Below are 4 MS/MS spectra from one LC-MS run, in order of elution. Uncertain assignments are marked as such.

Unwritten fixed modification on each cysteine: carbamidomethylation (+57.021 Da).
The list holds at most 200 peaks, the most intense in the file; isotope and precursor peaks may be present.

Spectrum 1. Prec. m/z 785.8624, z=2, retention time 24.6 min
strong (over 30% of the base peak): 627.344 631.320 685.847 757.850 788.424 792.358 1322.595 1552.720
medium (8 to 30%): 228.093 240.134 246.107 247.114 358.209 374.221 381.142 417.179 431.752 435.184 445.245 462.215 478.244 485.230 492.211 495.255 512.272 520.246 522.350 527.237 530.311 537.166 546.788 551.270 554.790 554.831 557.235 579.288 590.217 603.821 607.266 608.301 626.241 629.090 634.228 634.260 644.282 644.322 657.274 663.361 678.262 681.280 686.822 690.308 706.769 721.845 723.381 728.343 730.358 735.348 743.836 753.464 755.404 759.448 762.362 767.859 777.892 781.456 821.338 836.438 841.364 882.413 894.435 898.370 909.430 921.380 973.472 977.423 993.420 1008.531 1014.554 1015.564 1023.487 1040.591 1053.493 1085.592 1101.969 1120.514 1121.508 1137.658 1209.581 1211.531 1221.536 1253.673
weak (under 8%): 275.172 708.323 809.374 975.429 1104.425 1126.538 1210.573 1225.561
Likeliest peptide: TFTTQETMAN[+0.9840]AGAAR [0.90]
Modifications: deamidation on N10
Calculated monoisotopic mass: 1569.7093 Da
Precursor error: +0.6 ppm
Intensity explained: 20%
Protein's organism: Caulobacter vibrioides
Interpreted peaks:
| m/z | ion |
|---|---|
| 374.221 | y4 |
| 445.245 | y5 |
| 631.320 | y7 |
| 762.362 | y8 |
| 1120.514 | y11 |
| 1221.536 | y12 |
| 1322.595 | y13 |
| 735.348 | y14++ |
| 579.288 | b5 |
| 708.323 | b6 |
| 809.374 | b7 |
| 975.429 | y10-NH3 |
| 690.308 | b6-H2O |
| 792.358 | b7-NH3 |
| 993.420 | b9-H2O |

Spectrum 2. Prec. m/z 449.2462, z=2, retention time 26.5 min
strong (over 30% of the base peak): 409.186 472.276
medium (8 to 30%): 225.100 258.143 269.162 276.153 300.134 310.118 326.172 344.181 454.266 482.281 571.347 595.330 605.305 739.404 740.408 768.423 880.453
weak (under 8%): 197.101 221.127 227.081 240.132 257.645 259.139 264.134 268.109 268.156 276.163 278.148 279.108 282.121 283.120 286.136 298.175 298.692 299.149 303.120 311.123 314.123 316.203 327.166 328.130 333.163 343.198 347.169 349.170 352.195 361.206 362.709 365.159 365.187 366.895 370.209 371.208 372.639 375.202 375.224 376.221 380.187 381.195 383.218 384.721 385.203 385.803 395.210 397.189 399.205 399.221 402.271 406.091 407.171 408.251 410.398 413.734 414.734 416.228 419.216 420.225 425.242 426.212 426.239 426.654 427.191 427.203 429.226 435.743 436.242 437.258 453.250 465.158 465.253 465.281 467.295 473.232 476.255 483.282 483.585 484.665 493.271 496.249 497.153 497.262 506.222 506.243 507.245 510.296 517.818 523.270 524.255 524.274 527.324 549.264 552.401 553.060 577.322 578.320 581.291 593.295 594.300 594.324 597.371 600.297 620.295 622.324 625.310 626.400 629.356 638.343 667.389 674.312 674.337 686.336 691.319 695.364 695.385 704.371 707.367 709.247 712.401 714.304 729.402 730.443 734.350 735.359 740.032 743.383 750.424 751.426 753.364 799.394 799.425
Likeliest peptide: WT[-18.0106]GVPVEK [0.70]
Interpreted peaks:
| m/z | ion |
|---|---|
| 276.153 | y2 |
| 375.224 | y3 |
| 472.276 | y4 |
| 571.347 | y5 |
| 426.212 | b4 |
| 523.270 | b5 |
| 622.324 | b6 |
| 258.143 | y2-H2O |
| 454.266 | y4-H2O |
| 299.149 | a3 |
| 240.132 | T[-18.0106]GV internal |
| 326.172 | PVE internal |
| 425.242 | VPVE internal |

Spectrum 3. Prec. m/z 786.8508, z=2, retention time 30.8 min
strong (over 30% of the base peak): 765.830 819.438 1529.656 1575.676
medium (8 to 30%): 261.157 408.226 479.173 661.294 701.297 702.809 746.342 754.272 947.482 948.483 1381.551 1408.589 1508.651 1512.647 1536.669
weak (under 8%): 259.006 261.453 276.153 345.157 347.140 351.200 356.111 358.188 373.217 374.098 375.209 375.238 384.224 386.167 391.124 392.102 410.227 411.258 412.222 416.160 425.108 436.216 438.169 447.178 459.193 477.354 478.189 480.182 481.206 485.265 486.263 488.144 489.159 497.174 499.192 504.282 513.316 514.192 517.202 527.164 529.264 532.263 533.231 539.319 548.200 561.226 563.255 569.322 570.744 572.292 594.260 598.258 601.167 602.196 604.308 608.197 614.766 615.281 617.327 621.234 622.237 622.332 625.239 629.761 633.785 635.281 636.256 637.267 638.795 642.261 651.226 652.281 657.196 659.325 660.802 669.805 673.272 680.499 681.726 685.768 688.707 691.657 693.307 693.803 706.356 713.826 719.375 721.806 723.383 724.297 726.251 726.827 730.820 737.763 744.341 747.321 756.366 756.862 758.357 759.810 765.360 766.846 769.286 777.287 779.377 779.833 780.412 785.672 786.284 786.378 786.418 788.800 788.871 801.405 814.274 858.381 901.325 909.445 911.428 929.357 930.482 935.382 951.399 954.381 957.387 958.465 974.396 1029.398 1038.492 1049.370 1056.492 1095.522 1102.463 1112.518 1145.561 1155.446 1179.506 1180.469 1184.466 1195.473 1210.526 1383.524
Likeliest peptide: FSQDM[+15.9949]Q[+0.9840]PTNVFGGK [0.75]; or FSQ[+0.9840]DM[+15.9949]QPTNVFGGK [0.20]
The fragments leave the site open.
Protein's organism: Caulobacter vibrioides
Interpreted peaks (best match):
| m/z | ion |
|---|---|
| 261.157 | y3 |
| 408.226 | y4 |
| 819.438 | y8 |
| 410.227 | y8++ |
| 1095.522 | y10 |
| 1210.526 | y11 |
| 669.805 | y12++ |
| 478.189 | b4 |
| 625.239 | b5 |
| 754.272 | b6 |
| 604.308 | y6-NH3 |
| 930.482 | y9-H2O |
| 660.802 | y12-H2O++ |
| 661.294 | y12-NH3++ |
| 345.157 | b3-H2O |
| 608.197 | b5-NH3 |
| 1408.589 | b13-H2O |

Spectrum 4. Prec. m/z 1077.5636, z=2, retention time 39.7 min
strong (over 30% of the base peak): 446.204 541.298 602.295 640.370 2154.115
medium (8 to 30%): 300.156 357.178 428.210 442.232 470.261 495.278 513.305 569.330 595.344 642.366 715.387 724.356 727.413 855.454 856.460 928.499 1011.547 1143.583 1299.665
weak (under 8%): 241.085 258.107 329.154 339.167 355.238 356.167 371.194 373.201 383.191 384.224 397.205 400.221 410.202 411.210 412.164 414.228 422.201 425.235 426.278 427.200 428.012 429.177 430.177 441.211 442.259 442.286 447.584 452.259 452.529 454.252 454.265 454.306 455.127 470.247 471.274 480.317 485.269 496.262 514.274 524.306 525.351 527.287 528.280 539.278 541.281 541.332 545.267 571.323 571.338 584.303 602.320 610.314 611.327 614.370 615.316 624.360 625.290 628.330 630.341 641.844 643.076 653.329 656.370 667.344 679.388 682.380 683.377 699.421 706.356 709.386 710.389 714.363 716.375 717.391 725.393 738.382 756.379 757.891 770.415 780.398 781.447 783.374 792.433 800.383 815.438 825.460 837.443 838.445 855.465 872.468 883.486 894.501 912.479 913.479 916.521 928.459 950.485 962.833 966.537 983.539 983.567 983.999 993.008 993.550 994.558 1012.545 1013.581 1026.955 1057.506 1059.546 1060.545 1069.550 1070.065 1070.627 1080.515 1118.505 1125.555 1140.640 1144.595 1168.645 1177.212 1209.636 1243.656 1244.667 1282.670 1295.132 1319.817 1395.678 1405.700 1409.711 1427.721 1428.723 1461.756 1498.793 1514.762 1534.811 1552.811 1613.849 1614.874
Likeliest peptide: RQARNTQLVLM[+15.9949]EESHLGR [0.20]; or AVEGLAVTPAFALVDGN[+0.9840]YAFK [0.10]
Interpreted peaks (best match):
| m/z | ion |
|---|---|
| 1299.665 | y11 |
| 1427.721 | y12 |
| 714.363 | y12++ |
| 855.454 | b7 |
| 1282.670 | y11-NH3 |
| 1409.711 | y12-H2O |
| 756.379 | y13-NH3++ |
| 495.278 | b4-NH3 |
| 709.386 | b6-H2O |
| 837.443 | b7-H2O |
| 2154.115 | p |
| 838.445 | b7-H2O isotope |
| 856.460 | b7 isotope |
| 1428.723 | y12 isotope |

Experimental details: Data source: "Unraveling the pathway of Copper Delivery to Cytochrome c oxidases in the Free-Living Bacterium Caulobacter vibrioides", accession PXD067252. The sample comes from Caulobacter vibrioides NA1000. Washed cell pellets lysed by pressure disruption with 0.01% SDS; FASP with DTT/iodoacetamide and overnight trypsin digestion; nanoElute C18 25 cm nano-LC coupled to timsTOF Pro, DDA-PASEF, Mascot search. The sample: strain: NA1000; material: whole cells. The peptides result from digestion with trypsin. Instrument = timsTOF Pro.